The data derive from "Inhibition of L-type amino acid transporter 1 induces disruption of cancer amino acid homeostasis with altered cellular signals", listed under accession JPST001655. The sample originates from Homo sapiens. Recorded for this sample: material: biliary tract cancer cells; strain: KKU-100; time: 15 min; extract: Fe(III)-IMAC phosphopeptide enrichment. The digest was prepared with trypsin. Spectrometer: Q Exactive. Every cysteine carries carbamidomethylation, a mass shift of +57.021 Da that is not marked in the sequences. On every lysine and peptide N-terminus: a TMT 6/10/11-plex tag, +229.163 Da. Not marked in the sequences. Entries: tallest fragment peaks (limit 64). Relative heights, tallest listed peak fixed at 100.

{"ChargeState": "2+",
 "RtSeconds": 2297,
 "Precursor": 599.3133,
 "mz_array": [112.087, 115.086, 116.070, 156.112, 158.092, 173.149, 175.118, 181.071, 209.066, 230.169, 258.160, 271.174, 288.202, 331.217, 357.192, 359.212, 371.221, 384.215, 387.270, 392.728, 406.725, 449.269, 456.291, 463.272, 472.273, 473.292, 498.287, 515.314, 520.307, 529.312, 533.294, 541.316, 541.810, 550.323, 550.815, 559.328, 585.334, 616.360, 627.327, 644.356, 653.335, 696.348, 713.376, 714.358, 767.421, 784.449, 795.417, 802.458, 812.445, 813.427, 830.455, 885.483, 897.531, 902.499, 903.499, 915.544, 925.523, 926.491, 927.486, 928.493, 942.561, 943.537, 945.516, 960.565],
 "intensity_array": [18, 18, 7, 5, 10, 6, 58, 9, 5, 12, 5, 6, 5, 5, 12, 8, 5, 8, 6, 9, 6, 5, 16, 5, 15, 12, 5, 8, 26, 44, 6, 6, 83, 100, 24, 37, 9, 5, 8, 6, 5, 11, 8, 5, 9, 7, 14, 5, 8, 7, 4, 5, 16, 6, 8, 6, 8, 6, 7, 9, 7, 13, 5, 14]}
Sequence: ERES(+79.97)VLR
Certainty: 99%
Runners-up: none
Modifications: phosphorylation on S4; Chemical formula: C44[13C]4H86N14[15N]O18P; Calculated monoisotopic mass: 1196.6117 Da; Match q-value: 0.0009; Order not shown by the fragments: none
Ions assigned:
550.323 → prec-H3PO4 2+
175.118 → y1
112.087 → Imm-R-NH3
456.291 → y4-H3PO4
230.169 → intact tag
357.192 → b4-H3PO4 2+
158.092 → y1-NH3
585.334 → y5-H3PO4
925.523 → b6-H3PO4
515.314 → b2
627.327 → b3-NH3
713.376 → b4-H3PO4
812.445 → b5-H3PO4
359.212 → b1
387.270 → y3
271.174 → y2-NH3
644.356 → b3
406.725 → b5-H3PO4 2+
498.287 → b2-NH3
288.202 → y2
463.272 → b6-H3PO4 2+
616.360 → a3
371.221 → y6-H3PO4 2+
331.217 → a1